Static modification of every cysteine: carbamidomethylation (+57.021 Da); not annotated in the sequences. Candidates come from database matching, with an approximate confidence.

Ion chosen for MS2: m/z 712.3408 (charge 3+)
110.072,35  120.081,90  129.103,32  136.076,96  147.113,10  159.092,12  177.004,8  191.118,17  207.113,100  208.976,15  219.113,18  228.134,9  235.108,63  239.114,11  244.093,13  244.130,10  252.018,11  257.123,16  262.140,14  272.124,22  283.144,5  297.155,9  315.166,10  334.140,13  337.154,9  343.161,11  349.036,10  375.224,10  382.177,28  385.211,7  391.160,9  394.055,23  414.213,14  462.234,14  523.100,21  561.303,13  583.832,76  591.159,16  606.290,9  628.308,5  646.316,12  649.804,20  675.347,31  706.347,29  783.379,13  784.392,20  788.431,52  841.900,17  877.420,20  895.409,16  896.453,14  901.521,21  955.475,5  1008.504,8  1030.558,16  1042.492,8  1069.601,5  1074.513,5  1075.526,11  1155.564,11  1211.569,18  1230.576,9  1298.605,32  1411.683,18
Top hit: AYFADGVLSGEELHELFHT
Estimated confidence: 99%
Mods: none; Elemental formula: C98H139N23O31; Monoisotopic mass: 2134.0007 Da; Precursor mass error: -0.1 ppm; Species: Homo sapiens
Labelled peaks:
110.07: H immonium
120.08: F immonium
136.08: Y immonium
191.12: internal-FA-CO
207.11: a2
219.11: internal-FA
235.11: b2
239.11: y2-H2O
244.09: internal-ADG
257.12: y2
272.12: internal-DGV
334.14: internal-FAD
343.16: internal-ADGV
382.18: b3
391.16: internal-FADG
606.29: y10 2+
628.31: y5-H2O
646.32: y5
649.80: y11 2+
706.35: y12 2+
783.38: y6
784.39: y14 2+
841.90: y15 2+
877.42: y16 2+
896.45: y7
1211.57: y10
1298.61: y11
1411.68: y12

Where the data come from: Sample from Homo sapiens. For these spectra the fragmentation method was HCD.